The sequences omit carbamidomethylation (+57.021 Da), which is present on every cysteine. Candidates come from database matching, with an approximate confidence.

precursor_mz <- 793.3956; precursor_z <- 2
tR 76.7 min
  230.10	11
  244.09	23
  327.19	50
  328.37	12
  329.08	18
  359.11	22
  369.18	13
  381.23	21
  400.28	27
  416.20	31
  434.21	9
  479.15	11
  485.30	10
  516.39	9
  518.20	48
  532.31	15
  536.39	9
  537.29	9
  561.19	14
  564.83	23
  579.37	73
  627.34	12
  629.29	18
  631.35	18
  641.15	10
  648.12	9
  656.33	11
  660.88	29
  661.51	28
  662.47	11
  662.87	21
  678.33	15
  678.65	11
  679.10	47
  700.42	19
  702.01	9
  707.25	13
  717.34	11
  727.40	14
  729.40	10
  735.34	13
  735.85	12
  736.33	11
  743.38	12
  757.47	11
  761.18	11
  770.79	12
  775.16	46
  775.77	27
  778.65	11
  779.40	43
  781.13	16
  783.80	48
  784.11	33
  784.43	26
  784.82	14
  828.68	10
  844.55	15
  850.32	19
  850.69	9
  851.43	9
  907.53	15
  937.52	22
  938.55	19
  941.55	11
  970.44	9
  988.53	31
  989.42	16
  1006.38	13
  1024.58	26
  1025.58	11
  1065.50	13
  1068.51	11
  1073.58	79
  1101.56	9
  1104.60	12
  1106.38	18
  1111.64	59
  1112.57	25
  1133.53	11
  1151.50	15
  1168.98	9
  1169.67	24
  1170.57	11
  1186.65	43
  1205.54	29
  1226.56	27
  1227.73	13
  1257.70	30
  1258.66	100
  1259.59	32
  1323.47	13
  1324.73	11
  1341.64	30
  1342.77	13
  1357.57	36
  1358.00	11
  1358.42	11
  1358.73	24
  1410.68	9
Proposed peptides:
  DNVAINDNVLHFSK (confidence 98%)
Modified residues: none
Monoisotopic mass: 1584.7896 Da
Share of listed intensity explained: 23%
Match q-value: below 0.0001
Protein: GDP-L-fucose synthase (AB1Y20_007333, A0AB34IXA7)
Position in protein: 98-111
Organism: Prymnesium parvum
Observed mass: 1584.777 Da
Residues whose order the peaks leave open: D1-N2, N8-V9, F12-K14
Marked peaks: y3 +FSK = 381.23; y4 +H = 518.20; y5 +L = 631.35; y7 +NV = 844.55; y9 +ND = 1073.58; y10 +I = 1186.65; y11 +A = 1257.70; y12++ +V = 679.10; b2 +DN = 230.10; b3 +V = 329.08; b4 +A = 400.28; b6 +IN = 627.34; b10 = 1068.51; b11 +H = 1205.54; y8-H2O = 941.55; b9-H2O = 937.52; a5 = 485.30; p-H2O++ = 784.11

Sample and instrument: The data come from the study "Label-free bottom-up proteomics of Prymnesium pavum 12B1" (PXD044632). Sample from Prymnesium parvum. Digested with trypsin. Measured on Orbitrap Fusion (CID). Fragments were measured at unit resolution, so match them within 0.5 m/z.